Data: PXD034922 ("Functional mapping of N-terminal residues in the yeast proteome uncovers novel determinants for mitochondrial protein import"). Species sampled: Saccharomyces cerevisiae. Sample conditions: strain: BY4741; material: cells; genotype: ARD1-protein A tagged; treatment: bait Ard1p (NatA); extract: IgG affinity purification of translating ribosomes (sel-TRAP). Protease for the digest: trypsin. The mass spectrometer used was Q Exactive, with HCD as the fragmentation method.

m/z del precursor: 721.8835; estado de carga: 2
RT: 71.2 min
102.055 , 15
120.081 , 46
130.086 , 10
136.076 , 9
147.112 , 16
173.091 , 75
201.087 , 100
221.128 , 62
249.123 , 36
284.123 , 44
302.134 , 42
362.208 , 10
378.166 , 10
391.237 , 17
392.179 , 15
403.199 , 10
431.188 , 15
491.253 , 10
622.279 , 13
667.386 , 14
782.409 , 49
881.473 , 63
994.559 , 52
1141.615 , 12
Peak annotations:
ion	m/z
y_1	147.112
y_3	391.237
y_5	667.386
y_6	782.409
y_7	881.473
y_8	994.559
y_9	1141.615
b_2	201.087
b_3	302.134
y_1-NH3	130.086
b_3-H2O	284.123
b_4-H2O	431.188
a_2	173.091
int. TF-CO	221.128
int. TF	249.123
int. TFL	362.208
int. ETF	378.166
int. DYL	392.179
Imm-E	102.055
Imm-F	120.081
Imm-Y	136.076
Best candidate: AETFLVDYLMLK
Reliability: 99%
Mods: none | Molecular formula: C68H107N13O19S | Calculated monoisotopic mass: 1441.7527 Da | Mass error: -0.2 ppm | Cleavages seen: 8 of 11 | Source protein: Malate dehydrogenase, peroxisomal (MDH3, P32419) | Residues: 153-164 | Organism: Saccharomyces cerevisiae